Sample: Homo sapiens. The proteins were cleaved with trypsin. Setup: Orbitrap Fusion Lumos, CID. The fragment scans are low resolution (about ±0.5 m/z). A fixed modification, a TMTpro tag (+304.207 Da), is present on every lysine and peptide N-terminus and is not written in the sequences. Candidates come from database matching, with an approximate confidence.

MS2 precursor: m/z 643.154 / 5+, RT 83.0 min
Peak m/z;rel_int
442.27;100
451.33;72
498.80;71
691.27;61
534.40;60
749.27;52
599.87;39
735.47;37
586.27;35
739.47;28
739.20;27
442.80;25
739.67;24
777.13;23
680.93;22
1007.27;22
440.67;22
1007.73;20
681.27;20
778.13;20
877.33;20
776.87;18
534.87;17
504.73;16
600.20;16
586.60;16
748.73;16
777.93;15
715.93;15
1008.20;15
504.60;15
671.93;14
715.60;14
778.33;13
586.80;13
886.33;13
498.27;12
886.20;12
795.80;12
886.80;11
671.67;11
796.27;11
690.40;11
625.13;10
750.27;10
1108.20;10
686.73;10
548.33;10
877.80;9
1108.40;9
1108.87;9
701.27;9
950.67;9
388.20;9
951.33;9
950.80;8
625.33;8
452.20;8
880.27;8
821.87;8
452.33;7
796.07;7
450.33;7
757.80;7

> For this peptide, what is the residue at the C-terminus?
K = lysine.

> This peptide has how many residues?
It contains 19 residues.

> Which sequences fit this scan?
SDLEMQYETLQEELMALKK
Assignment confidence: almost certain

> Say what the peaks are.
ion	m/z
y2^2	442.27
y1	451.33
y1 13C	452.20
y3^2	498.80
y4^2	534.40
b7^2	586.27
y5^2	599.87
b9^2	701.27
y13^3	735.47
b4	749.27
b4 13C	750.27
b10^2	757.80
b5	880.27
b12^2	886.33
b14^2	1007.73
b16^2	1108.87

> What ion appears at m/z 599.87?
Peak m/z 599.87 -> y5^2: the last 5 residues (MALKK), charge 2+.